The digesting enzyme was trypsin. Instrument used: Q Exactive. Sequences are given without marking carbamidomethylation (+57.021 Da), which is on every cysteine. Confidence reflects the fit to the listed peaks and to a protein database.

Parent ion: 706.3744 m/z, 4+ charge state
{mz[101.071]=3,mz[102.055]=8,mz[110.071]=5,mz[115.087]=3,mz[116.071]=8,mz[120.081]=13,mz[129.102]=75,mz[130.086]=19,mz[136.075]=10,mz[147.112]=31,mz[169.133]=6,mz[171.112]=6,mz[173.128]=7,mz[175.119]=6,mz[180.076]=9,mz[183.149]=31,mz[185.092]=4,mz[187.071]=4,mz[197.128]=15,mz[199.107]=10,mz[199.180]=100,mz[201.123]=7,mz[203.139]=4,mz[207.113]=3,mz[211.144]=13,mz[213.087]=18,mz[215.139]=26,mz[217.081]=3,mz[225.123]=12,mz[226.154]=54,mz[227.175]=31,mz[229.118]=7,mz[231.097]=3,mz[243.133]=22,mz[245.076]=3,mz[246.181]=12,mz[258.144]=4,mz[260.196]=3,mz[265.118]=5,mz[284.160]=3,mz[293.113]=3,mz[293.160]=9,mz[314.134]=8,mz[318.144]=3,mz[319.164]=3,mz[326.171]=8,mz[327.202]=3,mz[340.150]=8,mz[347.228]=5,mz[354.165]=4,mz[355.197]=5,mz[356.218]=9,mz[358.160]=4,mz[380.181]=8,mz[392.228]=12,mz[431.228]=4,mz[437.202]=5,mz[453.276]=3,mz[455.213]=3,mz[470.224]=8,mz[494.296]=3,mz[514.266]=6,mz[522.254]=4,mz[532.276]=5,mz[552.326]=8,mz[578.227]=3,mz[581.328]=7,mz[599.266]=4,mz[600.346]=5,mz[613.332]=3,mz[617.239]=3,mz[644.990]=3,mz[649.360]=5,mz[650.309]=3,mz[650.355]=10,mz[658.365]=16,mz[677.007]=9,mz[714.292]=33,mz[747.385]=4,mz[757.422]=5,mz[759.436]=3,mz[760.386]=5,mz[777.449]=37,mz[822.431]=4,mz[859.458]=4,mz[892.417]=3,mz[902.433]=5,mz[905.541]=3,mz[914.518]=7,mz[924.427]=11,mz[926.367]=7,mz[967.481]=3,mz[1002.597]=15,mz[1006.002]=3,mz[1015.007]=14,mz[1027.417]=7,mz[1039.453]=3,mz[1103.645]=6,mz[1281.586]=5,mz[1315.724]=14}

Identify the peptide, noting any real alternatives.
LLELDPLPKEDEDPDTPKPVSFTVK
How sure: high

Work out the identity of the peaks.
199.18,a2
129.10,y1-H2O
777.45,y7
714.29,int PKEDED
227.18,b2
147.11,y1
130.09,y1-NH3
658.37,y12^2
1002.60,y9
1015.01,y18^2
1315.72,y12
120.08,imm(F)
246.18,y2
356.22,b3
677.01,y18^3
102.06,imm(E)
470.22,int PKED
326.17,int LDP
552.33,y10^2
340.15,int ELD-H2O
314.13,int PDT
581.33,y5
1103.65,y10
347.23,y3
649.36,y12-H2O^2
355.20,int PKE
902.43,y16^2
532.28,int PVSFT
358.16,int ELD
431.23,int PVSF
599.27,int PKEDE
494.30,y4
284.16,int PVS
455.21,int ELDP
453.28,y8^2
327.20,int TPK
905.54,y8
759.44,y7-H2O
1006.00,y18-H2O^2